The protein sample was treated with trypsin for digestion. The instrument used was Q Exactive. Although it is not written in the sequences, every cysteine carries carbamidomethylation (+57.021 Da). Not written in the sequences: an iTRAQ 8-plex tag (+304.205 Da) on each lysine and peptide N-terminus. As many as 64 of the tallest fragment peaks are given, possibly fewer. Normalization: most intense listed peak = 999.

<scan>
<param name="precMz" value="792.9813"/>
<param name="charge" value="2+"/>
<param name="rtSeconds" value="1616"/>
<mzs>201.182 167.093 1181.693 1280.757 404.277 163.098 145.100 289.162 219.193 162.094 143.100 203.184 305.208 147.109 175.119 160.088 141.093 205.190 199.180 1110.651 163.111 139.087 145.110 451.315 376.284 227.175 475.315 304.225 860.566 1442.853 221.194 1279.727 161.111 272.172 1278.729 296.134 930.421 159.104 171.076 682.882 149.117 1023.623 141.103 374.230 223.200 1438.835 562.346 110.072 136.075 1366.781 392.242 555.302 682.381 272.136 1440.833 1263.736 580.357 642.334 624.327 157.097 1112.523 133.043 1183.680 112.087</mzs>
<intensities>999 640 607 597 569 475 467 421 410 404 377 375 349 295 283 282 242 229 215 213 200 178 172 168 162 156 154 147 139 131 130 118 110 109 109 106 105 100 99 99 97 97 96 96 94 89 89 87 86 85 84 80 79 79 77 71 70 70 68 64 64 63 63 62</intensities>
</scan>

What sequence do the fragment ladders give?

In neutral form, the 2+ precursor at m/z 792.9813 has a mass of 1583.948 Da.

y series from the C-terminal end, starting value H2O + H+ (19.018):
y1 175.119: +156.101 = R
y2 272.172: +97.053 = P
y? 860.566: +588.394 = tentatively K(+304.21) + R, order unknown
y? 1023.623: +163.057 = Y
y? 1110.651: +87.028 = S
y? 1181.693: +71.042 = A
Taking the last y ion from MH+ leaves 403.26 = V with the terminal +304.21

The b series goes from the N-terminus, and its starting value is a proton (1.007):
b1 404.277: +403.270 = V with the terminal +304.21
b2 475.315: +71.038 = A
b3 562.346: +87.031 = S

Putting the steps together: VASY<gap 588.394>PR. This is not a full sequence.

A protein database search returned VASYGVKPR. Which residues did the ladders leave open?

GVK[+304.2054] accounts for the 588.394 gap (calc. 588.390).
Its calculated mass is 1583.961 Da, and the precursor gives 1583.948.

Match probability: 99%
Peak annotations: 112.087 is R-NH3 immonium, 136.075 is Y immonium, 175.119 is y1, 272.172 is y2, 376.284 is a1, 404.277 is b1, 475.315 is b2, 562.346 is b3, 860.566 is y5, 1023.623 is y6, 1110.651 is y7, 1181.693 is y8